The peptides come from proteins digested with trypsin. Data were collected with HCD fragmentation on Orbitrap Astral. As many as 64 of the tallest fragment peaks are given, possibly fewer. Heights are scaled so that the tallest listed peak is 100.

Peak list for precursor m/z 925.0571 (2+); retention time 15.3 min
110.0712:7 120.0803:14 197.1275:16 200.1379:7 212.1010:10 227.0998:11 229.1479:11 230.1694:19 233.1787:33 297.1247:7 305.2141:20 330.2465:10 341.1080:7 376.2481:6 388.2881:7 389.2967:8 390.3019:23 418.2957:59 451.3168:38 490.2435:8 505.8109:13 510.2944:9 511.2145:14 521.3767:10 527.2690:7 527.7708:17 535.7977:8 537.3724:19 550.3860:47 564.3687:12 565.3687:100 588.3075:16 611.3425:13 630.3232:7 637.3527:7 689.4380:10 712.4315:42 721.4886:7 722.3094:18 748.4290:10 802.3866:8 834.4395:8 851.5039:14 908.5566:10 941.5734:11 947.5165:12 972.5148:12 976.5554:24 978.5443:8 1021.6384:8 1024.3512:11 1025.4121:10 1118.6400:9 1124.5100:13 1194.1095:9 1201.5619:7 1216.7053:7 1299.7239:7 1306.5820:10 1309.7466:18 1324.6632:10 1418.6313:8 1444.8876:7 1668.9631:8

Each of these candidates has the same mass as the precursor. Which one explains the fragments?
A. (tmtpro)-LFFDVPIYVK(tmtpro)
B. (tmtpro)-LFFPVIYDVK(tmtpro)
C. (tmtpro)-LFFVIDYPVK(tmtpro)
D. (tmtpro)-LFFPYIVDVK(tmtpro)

B, that is, (tmtpro)-LFFPVIYDVK(tmtpro). Ion matches (b and y): 6 for A, 9 for B, 6 for C and 6 for D.

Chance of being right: 0.99
Identified fragments: 120.0803 -> imm. F, 305.2141 -> cleaved tag, 390.3019 -> a(1), 418.2957 -> b(1), 451.3168 -> y(1), 537.3724 -> a(2), 550.3860 -> y(2), 565.3687 -> b(2), 712.4315 -> b(3), 908.5566 -> b(5), 941.5734 -> y(5), 1021.6384 -> b(6), 1299.7239 -> b(8)